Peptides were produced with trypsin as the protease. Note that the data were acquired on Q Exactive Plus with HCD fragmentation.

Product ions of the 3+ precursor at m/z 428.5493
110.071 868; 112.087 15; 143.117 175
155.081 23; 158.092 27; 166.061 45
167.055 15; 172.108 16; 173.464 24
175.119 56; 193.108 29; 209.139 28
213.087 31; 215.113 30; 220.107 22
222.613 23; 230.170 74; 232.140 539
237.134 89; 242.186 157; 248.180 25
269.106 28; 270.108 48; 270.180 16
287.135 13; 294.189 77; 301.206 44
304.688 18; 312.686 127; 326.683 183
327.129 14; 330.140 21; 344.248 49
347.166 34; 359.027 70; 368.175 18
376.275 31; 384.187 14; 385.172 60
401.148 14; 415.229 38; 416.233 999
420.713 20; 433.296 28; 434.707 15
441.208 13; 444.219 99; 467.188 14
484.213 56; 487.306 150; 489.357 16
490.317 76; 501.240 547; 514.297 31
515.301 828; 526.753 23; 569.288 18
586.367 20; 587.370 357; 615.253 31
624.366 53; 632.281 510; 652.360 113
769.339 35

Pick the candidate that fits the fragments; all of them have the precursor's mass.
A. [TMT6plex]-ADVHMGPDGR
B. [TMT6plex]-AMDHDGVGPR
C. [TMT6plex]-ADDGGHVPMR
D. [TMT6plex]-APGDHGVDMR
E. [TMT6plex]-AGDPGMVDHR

A, i.e. [TMT6plex]-ADVHMGPDGR.

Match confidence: high, 99%
Identified fragments:
110.07  Imm-H
112.09  Imm-R-NH3
155.08  internal GP
158.09  y(1)-NH3
175.12  y(1)
209.14  internal VH-CO
213.09  internal PD
215.11  y(2)-NH3
222.61  y(4) 2+
230.17  intact tag
232.14  y(2)
237.13  internal VH
269.11  internal HM
270.11  internal GPD
301.21  b(1)
326.68  b(4) 2+
327.13  internal GPDG
330.14  y(3)-NH3
347.17  y(3)
368.18  internal VHM
385.17  y(7) 2+
401.15  internal MGPD
416.23  b(2)
420.71  b(6) 2+
434.71  y(8) 2+
444.22  y(4)
484.21  y(5)-NH3
487.31  a(3)
501.24  y(5)
515.30  b(3)
526.75  b(8) 2+
615.25  y(6)-NH3
624.37  a(4)
632.28  y(6)
652.36  b(4)
769.34  y(7)